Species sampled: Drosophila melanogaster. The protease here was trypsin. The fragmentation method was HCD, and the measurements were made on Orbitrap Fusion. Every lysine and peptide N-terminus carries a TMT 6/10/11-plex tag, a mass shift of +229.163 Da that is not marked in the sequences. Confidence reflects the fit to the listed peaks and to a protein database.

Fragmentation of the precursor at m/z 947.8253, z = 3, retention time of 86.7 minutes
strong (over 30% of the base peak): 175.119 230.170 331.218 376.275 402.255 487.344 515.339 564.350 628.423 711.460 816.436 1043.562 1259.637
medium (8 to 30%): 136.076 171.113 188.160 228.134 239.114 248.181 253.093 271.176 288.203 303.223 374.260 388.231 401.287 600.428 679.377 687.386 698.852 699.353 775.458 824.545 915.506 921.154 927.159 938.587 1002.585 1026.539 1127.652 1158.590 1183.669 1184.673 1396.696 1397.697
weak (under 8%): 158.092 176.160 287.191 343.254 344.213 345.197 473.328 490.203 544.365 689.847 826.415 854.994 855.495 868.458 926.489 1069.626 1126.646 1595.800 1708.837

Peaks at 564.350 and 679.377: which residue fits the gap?
The interval measures 115.027 and matches aspartate (D), residue mass 115.027.

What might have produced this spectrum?
* TAILM[Oxidation]LNMGGPTHTDQVHDYLLR (99%)

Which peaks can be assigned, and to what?
175.119: y1; 288.203: y2; 401.287: y3; 564.350: y4; 679.377: y5; 816.436: y6; 915.506: y7; 1043.562: y8; 1158.590: y9; 1259.637: y10; 1396.696: y11; 698.852: y11²⁺; 826.415: y14²⁺; 1708.837: y15; 331.218: b1; 402.255: b2; 515.339: b3; 628.423: b4; 775.458: b5; 1002.585: b7; 158.092: y1-NH3; 271.176: y2-NH3; 1026.539: y8-NH3; 689.847: y11-H2O²⁺; 711.460: b5-CH4SO; 824.545: b6-CH4SO; 938.587: b7-CH4SO; 1069.626: b8-CH4SO; 1126.646: b9-CH4SO; 1183.669: b10-CH4SO; 303.223: a1; 374.260: a2; 487.344: a3; 600.428: a4; 926.489: prec-CH4SO³⁺; 228.134: int. LN; 239.114: int. TH; 253.093: int. HD; 136.076: Imm-Y; 230.170: whole tag; 699.353: y11²⁺ M+1; 1127.652: b9-CH4SO M+1; 1184.673: b10-CH4SO M+1; 1397.697: y11 M+1

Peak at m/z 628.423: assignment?
m/z 628.423 is labelled b4, which refers to the first 4 residues (TAIL), charge 1+.

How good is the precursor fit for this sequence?
The calculated m/z comes out at 947.8245, for an error of +0.9 ppm.

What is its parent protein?
Ferrochelatase, mitochondrial (FeCh, Q9V9S8), residues 29 to 51.

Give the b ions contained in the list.
b1, b2, b3, b4, b5 and b7.